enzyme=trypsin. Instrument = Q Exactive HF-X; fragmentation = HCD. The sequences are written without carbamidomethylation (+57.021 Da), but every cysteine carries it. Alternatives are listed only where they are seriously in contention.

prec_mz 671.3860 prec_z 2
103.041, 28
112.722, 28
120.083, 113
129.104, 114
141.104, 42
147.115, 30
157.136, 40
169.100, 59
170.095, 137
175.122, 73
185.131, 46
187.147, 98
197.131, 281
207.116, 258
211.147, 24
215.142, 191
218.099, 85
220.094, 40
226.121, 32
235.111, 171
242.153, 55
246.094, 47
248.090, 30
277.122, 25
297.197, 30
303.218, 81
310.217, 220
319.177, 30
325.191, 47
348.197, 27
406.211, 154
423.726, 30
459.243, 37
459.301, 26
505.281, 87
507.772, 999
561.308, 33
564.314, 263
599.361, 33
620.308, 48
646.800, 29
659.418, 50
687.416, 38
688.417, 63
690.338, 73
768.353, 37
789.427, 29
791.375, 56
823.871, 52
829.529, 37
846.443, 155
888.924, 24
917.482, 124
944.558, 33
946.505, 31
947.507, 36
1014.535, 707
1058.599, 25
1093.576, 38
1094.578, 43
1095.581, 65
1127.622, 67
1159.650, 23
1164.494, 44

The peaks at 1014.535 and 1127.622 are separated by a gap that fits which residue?
Spacing 113.087 -> leucine or isoleucine (L/I), residue mass 113.084.

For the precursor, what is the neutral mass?
1340.757 Da; that is (m/z − 1.00728) times 2.

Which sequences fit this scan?
ITLPAGVEEEKR (prob. 99%)

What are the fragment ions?
141.104 int. PA-CO, 169.100 int. PA, 175.122 y1, 187.147 a2, 197.131 b2-H2O, 211.147 int. LP, 215.142 b2, 226.121 int. PAG, 303.218 y2, 310.217 b3-H2O, 325.191 int. PAGV, 423.726 y7++, 459.243 y8++, 507.772 y9++, 561.308 y4, 564.314 y10++, 789.427 y6, 846.443 y7, 917.482 y8, 1014.535 y9, 1127.622 y10

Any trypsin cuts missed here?
1, namely after K11.

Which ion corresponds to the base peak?
m/z 507.772 is labelled y9++, which refers to the last 9 residues (PAGVEEEKR), charge 2+.

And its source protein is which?
Cyclic di-AMP binding protein CbpA (cbpA, A0A2R7ZVN0, Carnobacterium divergens), residues 178 to 189.

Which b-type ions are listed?
b2.